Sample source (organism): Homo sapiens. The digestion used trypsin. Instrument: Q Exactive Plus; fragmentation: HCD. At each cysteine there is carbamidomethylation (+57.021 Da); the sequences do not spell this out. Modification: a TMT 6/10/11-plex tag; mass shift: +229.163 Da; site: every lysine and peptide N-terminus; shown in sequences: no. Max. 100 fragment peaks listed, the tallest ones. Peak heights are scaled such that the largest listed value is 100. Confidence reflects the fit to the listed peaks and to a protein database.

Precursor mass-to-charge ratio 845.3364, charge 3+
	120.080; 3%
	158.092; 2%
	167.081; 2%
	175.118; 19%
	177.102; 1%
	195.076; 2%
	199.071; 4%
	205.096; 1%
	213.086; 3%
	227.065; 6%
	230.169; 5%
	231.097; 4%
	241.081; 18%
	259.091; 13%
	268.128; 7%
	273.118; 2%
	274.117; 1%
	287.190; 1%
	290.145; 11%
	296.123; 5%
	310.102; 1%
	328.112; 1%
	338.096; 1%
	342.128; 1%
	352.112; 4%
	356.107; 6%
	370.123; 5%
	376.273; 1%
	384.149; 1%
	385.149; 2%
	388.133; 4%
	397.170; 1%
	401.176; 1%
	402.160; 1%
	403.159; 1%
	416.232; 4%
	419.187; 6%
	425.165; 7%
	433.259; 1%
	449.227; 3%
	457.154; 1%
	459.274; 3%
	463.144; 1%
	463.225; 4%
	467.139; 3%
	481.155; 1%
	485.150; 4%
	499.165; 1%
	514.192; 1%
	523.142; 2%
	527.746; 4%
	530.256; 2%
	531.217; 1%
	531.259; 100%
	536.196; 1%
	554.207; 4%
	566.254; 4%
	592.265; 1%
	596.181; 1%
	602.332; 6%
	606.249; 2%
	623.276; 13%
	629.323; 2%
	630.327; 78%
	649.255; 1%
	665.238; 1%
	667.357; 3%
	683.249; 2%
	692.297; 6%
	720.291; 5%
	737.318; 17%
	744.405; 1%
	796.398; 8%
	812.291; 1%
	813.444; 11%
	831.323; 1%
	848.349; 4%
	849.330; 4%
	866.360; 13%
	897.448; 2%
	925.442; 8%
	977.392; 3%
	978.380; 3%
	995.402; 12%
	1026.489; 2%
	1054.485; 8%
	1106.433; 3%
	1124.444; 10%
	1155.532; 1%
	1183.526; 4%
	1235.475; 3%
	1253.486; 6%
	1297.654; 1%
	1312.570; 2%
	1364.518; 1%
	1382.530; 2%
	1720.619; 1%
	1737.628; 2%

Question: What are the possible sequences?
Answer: GEDVPS[Phospho]EEEEEEENGFEDR [0.99]

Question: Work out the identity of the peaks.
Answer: y1 = 175.118, y2 = 290.145, y3 = 419.187, y4 = 566.254, y5 = 623.276, y6 = 737.318, y7 = 866.360, y8 = 995.402, y9 = 1124.444, y10 = 1253.486, y11 = 1382.530, b1 = 287.190, b2 = 416.232, b3 = 531.259, b4 = 630.327, y1-NH3 = 158.092, y2-NH3 = 273.118, y3-H2O = 401.176, y3-NH3 = 402.160, y5-NH3 = 606.249, y6-NH3 = 720.291, y7-H2O = 848.349, y7-NH3 = 849.330, y8-H2O = 977.392, y8-NH3 = 978.380, y9-H2O = 1106.433, y9-NH3²⁺ = 554.207, y10-H2O = 1235.475, y11-H2O = 1364.518, y11-NH3²⁺ = 683.249, y13-NH3²⁺ = 812.291, b6-H3PO4 = 796.398, b7-H3PO4 = 925.442, b8-H3PO4 = 1054.485, b9-H3PO4 = 1183.526, b10-H3PO4 = 1312.570, a4 = 602.332, int(GF-CO) = 177.102, int(GF) = 205.096, int(EE-CO) = 231.097, int(EE-H2O) = 241.081, int(EE) = 259.091, int(EEE-H2O) = 370.123, int(EEE) = 388.133, int(PS[Phospho]EE) = 523.142, immonium F = 120.080, cleaved tag = 230.169